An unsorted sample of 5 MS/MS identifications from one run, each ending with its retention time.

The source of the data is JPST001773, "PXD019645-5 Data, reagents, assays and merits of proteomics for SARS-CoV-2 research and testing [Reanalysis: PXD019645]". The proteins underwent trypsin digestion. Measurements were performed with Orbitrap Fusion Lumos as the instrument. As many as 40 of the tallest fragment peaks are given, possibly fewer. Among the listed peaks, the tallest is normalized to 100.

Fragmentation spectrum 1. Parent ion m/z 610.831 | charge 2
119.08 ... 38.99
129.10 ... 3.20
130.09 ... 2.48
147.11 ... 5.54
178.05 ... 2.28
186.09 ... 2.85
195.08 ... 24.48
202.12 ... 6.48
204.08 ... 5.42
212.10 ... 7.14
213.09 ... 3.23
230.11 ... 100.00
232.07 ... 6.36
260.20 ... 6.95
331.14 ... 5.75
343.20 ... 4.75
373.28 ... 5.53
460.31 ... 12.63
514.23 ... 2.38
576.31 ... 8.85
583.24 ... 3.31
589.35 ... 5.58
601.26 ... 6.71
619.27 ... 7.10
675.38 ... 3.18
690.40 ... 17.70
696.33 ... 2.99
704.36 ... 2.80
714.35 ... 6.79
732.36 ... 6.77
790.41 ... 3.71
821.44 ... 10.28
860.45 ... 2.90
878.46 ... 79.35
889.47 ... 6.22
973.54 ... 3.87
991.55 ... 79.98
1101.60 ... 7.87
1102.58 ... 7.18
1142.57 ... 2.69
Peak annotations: 147.11 [y1 +K], 260.20 [y2 +L], 373.28 [y3 +L], 460.31 [y4 +S], 589.35 [y5 +E], 690.40 [y6 +T], 821.44 [y7 +M], 878.46 [y8 +G], 991.55 [y9 +I], 230.11 [b2 +TQ], 343.20 [b3 +I], 129.10 [y1-H2O], 130.09 [y1-NH3], 860.45 [y8-H2O], 973.54 [y9-H2O], 1101.60 [y10-H2O], 1102.58 [y10-NH3], 212.10 [b2-H2O], 213.09 [b2-NH3], 514.23 [b5-NH3], 202.12 [a2]
Proposed sequence: TQIGMTESLLK
ID confidence: 99%
Alternatives: nothing close
RT: 10.3 min

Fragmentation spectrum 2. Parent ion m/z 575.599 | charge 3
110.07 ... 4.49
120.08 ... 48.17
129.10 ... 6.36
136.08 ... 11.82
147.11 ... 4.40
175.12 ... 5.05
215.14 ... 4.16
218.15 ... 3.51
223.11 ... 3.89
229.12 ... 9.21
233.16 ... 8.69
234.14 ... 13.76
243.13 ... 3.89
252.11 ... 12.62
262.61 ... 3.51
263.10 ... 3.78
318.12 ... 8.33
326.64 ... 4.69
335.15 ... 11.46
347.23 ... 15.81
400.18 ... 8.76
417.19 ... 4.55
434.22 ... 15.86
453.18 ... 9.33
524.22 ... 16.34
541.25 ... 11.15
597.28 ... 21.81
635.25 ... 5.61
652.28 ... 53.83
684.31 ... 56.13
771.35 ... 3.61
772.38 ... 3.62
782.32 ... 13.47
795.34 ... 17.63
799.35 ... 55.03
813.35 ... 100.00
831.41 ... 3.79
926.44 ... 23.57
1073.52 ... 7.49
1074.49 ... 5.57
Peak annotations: 175.12 [y1 +R], 335.15 [y2 +C[Carbamidomethyl]], 434.22 [y3 +V], 597.28 [y4 +Y], 684.31 [y5 +S], 813.35 [y6 +E], 926.44 [y7 +I], 1073.52 [y8 +F], 252.11 [b2 +NH], 453.18 [b4 +SN], 524.22 [b5 +A], 262.61 [b5++], 652.28 [b6 +Q], 326.64 [b6++], 799.35 [b7 +F], 400.18 [b7++], 318.12 [y2-NH3], 417.19 [y3-NH3], 795.34 [y6-H2O], 635.25 [b6-NH3], 782.32 [b7-NH3], 771.35 [a7], 215.14 [IE-CO internal], 243.13 [IE internal], 110.07 [immonium H], 120.08 [immonium F], 136.08 [immonium Y]
Proposed sequence: NHSNAQFIESYVC[Carbamidomethyl]R
ID confidence: 99%
Alternatives: nothing close
RT: 8.3 min

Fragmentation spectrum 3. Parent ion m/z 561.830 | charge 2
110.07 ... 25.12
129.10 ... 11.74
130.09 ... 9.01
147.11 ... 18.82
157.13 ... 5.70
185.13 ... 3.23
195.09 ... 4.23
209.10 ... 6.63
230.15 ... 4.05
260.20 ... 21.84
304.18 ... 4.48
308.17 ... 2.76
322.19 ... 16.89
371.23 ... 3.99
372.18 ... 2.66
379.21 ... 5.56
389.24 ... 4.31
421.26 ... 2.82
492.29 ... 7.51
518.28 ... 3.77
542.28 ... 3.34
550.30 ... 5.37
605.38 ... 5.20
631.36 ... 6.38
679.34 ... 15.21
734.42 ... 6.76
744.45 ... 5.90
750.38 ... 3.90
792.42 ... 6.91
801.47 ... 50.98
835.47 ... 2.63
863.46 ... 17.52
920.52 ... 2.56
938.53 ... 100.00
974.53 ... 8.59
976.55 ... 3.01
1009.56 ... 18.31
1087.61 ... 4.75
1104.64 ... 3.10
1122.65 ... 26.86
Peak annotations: 147.11 [y1 +K], 260.20 [y2 +L], 389.24 [y3 +E], 518.28 [y4 +E], 631.36 [y5 +L], 744.45 [y6 +L], 801.47 [y7 +G], 938.53 [y8 +H], 1009.56 [y9 +A], 185.13 [b2 +LA], 322.19 [b3 +H], 379.21 [b4 +G], 492.29 [b5 +L], 605.38 [b6 +L], 734.42 [b7 +E], 863.46 [b8 +E], 976.55 [b9 +L], 129.10 [y1-H2O], 130.09 [y1-NH3], 371.23 [y3-H2O], 920.52 [y8-H2O], 304.18 [b3-H2O], 157.13 [a2], 835.47 [a8], 1122.65 [prec], 195.09 [HG internal], 209.10 [AH internal], 308.17 [HGL internal], 372.18 [LEE internal], 421.26 [HGLL internal], 110.07 [immonium H]
Proposed sequence: LAHGLLEELK
ID confidence: 99%
Alternatives: nothing close
RT: 8.6 min

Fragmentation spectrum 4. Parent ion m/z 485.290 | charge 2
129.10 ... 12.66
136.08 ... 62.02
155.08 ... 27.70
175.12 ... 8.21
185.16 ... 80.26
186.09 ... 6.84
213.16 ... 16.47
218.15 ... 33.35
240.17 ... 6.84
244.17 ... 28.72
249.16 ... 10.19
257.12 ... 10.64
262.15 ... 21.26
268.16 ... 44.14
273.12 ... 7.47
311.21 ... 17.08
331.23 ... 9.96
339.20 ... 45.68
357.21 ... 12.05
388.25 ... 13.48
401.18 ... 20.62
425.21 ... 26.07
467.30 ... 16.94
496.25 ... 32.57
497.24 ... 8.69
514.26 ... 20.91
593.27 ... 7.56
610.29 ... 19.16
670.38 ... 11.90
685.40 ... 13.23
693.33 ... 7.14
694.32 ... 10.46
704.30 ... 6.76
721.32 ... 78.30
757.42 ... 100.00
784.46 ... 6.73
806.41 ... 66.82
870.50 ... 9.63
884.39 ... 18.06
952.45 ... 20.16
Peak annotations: 244.17 [y2 +PK], 670.38 [y6], 757.42 [y7 +S], 870.50 [y8 +I], 213.16 [b2 +VI], 357.21 [b4 +SG], 129.10 [y1-H2O], 467.30 [y4-H2O], 339.20 [b4-H2O], 185.16 [a2], 273.12 [SGQ internal], 401.18 [SGQQ internal]
Proposed sequence: VISGQQLPK
ID confidence: 99%
Alternatives: nothing close
RT: 5.4 min

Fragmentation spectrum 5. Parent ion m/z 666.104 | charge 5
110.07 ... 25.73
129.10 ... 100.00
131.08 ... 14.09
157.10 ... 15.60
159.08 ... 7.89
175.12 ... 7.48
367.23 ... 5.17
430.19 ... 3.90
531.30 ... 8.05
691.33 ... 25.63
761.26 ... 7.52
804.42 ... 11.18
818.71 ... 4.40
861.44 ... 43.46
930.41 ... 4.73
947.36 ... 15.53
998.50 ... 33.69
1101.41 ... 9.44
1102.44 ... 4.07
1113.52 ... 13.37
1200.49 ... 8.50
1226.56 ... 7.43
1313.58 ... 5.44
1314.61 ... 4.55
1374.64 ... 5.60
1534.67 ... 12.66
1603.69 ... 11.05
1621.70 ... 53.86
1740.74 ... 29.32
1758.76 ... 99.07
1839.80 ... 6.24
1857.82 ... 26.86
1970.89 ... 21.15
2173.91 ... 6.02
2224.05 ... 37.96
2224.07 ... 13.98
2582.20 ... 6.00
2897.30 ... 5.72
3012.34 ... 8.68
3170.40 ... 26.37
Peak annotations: 175.12 [y1 +R], 531.30 [y4 +GWI], 691.33 [y5 +C[Carbamidomethyl]], 804.42 [y6 +L], 861.44 [y7 +G], 998.50 [y8 +H], 1113.52 [y9 +D], 1374.64 [y11 +NF], 1534.67 [y12 +C[Carbamidomethyl]], 1621.70 [y13 +S], 1758.76 [y14 +H], 1857.82 [y15 +V], 1970.89 [y16 +L], 2224.05 [y19 +PGV], 818.71 [y21+++ +DD], 2582.20 [y22 +K], 2897.30 [y25 +DEA], 3012.34 [y26 +D], 3170.40 [y28 +SA], 157.10 [b2 +GV], 430.19 [b5 +SAD], 1200.49 [b12], 1603.69 [y13-H2O], 1740.74 [y14-H2O], 1839.80 [y15-H2O], 129.10 [a2], 131.08 [SA-CO internal], 159.08 [SA internal], 367.23 [PGVL internal], 110.07 [immonium H]
Proposed sequence: GVSADDEAKDDPGVLVHSC[Carbamidomethyl]NFDHGLC[Carbamidomethyl]GWIR
ID confidence: 99%
Alternatives: nothing close
RT: 11.4 min